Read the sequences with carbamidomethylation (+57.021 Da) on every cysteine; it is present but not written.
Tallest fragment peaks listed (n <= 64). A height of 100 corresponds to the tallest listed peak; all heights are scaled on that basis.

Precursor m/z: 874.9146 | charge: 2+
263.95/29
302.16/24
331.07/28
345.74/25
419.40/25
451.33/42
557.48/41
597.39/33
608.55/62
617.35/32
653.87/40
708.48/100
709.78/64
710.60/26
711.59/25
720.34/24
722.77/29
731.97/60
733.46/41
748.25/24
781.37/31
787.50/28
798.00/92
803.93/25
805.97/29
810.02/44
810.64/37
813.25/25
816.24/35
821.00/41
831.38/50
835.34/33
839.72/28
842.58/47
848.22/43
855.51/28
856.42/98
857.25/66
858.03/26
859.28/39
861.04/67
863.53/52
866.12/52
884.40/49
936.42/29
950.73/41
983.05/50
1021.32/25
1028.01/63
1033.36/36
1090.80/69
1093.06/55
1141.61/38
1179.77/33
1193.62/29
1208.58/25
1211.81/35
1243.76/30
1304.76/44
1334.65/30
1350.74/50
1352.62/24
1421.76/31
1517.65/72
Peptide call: DPADSAQQTNLYNVGR
Match probability: 99%
Chemical formula: C72H113N23O28
Precursor mass error: +1.2 ppm
Backbone bonds with an ion: 9 of 15
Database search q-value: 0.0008
Source protein: Protein kinase domain-containing protein (KP509_02G067400, A0A8T2VDT0)
Measured neutral mass: 1747.815 Da
Stretches of unproven order: D1-A3, S5-A6, N10-L11, G15-R16
Peak annotations:
y3 331.07
y5 608.55
y7 835.34
y8 936.42
y12 1350.74
y13^2 733.46
b6 557.48
b8 813.25
b11 1141.61
b12 1304.76
b14 1517.65
parent-H2O^2 866.12

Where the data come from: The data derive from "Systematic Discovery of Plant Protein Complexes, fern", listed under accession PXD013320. This one is from Ceratopteris richardii. Sample conditions: run type: fraction series; material: frond extract; extract: native extract, size exclusion chromatography. Protease used: trypsin. Acquisition instrument: Orbitrap Fusion. Fragment m/z values are accurate only to about 0.5.